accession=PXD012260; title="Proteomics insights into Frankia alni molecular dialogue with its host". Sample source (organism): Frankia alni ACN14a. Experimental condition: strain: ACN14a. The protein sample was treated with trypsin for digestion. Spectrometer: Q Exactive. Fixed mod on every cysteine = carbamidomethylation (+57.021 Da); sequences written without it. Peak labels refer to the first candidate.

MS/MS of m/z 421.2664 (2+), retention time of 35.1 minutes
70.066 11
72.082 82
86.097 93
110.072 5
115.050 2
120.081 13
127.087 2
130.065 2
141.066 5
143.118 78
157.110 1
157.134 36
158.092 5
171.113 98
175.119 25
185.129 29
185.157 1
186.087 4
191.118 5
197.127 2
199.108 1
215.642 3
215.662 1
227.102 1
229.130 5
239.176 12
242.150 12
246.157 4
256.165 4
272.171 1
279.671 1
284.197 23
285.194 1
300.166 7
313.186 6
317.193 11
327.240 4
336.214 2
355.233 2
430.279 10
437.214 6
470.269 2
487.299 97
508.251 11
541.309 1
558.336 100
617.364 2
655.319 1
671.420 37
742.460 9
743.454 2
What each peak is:
558.34: y6
171.11: b2
487.30: y5
86.10: Imm-L/I
72.08: Imm-V
143.12: a2
671.42: y7
157.13: internal AL-28
185.13: internal AL
175.12: y1
284.20: b3
242.15: internal LAG
317.19: y3
430.28: y4
742.46: y8
300.17: y3-17
313.19: internal ALAG
158.09: y1-17
229.13: y2-17
256.17: internal ALA
327.24: a4
246.16: y2
215.64: y4^2
470.27: y5-17
336.21: y7^2
355.23: b4
279.67: y6^2
541.31: y6-17
157.11: y1-18
Interpretation: VALAGLAAR (99%)
PTMs: none
Elemental formula: C37H68N12O10
Theoretical neutral mass: 840.5181 Da
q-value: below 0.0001
Organism: Frankia alni
Measured neutral mass: 840.518 Da
Residues the ladder does not order: none